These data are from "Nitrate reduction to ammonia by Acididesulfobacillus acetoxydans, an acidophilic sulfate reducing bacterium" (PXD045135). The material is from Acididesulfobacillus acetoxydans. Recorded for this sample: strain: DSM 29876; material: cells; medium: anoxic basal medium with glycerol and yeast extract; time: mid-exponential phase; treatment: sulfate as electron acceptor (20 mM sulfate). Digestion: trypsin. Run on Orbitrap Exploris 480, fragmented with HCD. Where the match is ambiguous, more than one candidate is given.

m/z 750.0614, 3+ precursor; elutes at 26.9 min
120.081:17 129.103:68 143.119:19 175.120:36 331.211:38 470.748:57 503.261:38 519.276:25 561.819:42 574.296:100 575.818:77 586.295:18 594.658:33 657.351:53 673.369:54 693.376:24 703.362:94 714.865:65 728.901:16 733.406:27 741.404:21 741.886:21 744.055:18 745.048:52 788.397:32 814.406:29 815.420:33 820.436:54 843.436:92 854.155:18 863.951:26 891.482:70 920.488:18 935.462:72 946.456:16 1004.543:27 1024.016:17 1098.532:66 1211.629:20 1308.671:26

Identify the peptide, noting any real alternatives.
AVDRSKGEPPLYDFVAGDGVR
Posterior probability: 0.90

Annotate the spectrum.
y(6) at 574.296; y(13)²⁺ at 703.362; b(8) at 843.436; b(11)²⁺ at 575.818; y(9) at 935.462; y(10) at 1098.532; b(13)²⁺ at 714.865; b(9)²⁺ at 470.748; y(7) at 673.369; y(8) at 820.436; b(12)²⁺ at 657.351; y(5) at 503.261; y(3) at 331.211; y(1) at 175.120; b(14)²⁺ at 788.397; y(12) at 1308.671; b(10)²⁺ at 519.276; a(2) at 143.119; int. PPLYD at 586.295; precursor-H2O³⁺ at 744.055; immonium F at 120.081

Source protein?
HTH domain of SpoOJ/ParA/ParB/RepB protein (DEACI_0271, A0A8S0Y1M2), residues 170 to 190.